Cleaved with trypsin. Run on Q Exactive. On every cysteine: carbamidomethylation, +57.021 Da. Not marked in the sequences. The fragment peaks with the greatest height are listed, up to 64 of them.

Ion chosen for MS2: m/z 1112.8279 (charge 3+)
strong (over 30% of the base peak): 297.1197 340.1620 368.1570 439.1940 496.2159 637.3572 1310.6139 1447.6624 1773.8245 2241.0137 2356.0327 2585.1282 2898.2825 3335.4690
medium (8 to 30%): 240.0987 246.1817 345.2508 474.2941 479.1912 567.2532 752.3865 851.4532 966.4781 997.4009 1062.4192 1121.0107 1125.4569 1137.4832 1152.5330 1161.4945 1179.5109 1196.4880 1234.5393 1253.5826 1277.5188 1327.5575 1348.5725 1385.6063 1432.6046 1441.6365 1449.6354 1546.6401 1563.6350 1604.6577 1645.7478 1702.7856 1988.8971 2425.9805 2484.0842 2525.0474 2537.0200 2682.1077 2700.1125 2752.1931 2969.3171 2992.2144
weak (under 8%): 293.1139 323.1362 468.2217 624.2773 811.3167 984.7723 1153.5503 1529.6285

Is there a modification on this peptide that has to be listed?
Reportable modification: yes; cyclisation to pyroglutamate on the N-terminus.

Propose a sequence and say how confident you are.
[-17.0265]-QQGAAGAGQTQDGGHTDAGPTHGTADDVDYEVVK (99%)

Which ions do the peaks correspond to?
240.0987 (b2); 246.1817 (y2); 293.1139 (int(YE)); 297.1197 (b3); 340.1620 (a4); 345.2508 (y3); 368.1570 (b4); 439.1940 (b5); 468.2217 (a6); 474.2941 (y4); 479.1912 (b6-NH3); 496.2159 (b6); 567.2532 (b7); 624.2773 (b8); 637.3572 (y5); 752.3865 (y6); 851.4532 (y7); 966.4781 (y8); 1121.0107 (y22²⁺); 1152.5330 (y10); 1253.5826 (y11); 1310.6139 (y12); 1348.5725 (y26-NH3²⁺); 1385.6063 (y27²⁺); 1447.6624 (y13); 1449.6354 (y29²⁺); 1546.6401 (b17-NH3); 1563.6350 (b17); 1645.7478 (y15); 1702.7856 (y16); 1773.8245 (y17); 2241.0137 (y22); 2356.0327 (y23); 2484.0842 (y24); 2585.1282 (b28); 2682.1077 (b29-H2O); 2700.1125 (b29); 2752.1931 (y27-H2O); 2898.2825 (y29); 2969.3171 (y30); 2992.2144 (b31)

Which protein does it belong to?
Chaperone protein DnaK (dnaK, A0A0B7GVT9, Treponema phagedenis), residues 599 to 632.

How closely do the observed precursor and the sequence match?
The expected m/z is 1112.8260, making the error +1.7 ppm.